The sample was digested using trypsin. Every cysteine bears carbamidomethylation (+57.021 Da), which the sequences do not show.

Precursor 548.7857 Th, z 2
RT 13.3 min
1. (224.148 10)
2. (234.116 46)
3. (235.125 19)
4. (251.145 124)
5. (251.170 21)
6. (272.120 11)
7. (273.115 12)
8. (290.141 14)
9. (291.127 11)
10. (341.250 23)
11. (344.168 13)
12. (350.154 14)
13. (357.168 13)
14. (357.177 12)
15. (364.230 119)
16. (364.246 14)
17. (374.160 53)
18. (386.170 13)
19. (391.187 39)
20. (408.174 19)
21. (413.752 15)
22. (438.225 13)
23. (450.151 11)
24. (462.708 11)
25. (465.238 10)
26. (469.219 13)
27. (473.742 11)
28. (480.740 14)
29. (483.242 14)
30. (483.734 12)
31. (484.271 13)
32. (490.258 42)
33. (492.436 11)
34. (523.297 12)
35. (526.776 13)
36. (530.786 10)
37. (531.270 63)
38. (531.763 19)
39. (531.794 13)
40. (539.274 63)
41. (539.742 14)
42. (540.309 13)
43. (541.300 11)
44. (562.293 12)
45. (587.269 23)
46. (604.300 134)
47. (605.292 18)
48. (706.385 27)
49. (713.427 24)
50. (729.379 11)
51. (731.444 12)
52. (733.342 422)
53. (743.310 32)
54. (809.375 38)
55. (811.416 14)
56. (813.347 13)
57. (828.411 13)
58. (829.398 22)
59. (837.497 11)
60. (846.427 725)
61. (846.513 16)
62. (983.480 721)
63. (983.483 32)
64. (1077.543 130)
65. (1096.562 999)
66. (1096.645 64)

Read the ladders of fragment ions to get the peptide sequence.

Precursor neutral mass is 1095.557 Da (m/z 548.7857, charge state 2+).

y ladder, starting at 19.018 for water plus a proton, read from the C-terminus:
y2 290.141: +271.123 = a gap that could be D + R
y3 391.187: +101.046 = T
y4 490.258: +99.071 = V
y5 604.300: +114.042 = N
y6 733.342: +129.042 = E
y7 846.427: +113.085 = L/I
y8 983.483: +137.056 = H
The gap from the last y ion to the whole peptide (MH+) is 113.08, which corresponds to L/I

b ladder (N-terminus first), start = proton (1.007):
b2 251.145: +250.138 = a gap that could be H + L/I
b3 364.230: +113.085 = L/I
b 706.385: +342.155 = a gap that this step does not resolve
Gap from the last b ion to MH+ - H2O: 372.17 = tentatively W + W

Partial sequence: LHLENVT[271.123 Da]. L stands for leucine or isoleucine, which have the same mass.

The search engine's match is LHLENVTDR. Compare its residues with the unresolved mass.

271.123 Da is DR, whose residues add up to 271.128.
Whole peptide: calculated 1095.567 Da, measured 1095.557.

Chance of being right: 0.99
Interpreted peaks: 290.141: y_2, 391.187: y_3, 490.258: y_4, 604.300: y_5, 733.342: y_6, 846.427: y_7, 983.483: y_8, 251.145: b_2, 364.230: b_3, 706.385: b_6, 273.115: y_2-NH3, 374.160: y_3-NH3, 587.269: y_5-NH3, 828.411: y_7-H2O, 829.398: y_7-NH3, 483.242: y_8-H2O 2+, 483.734: y_8-NH3 2+, 1096.562: prec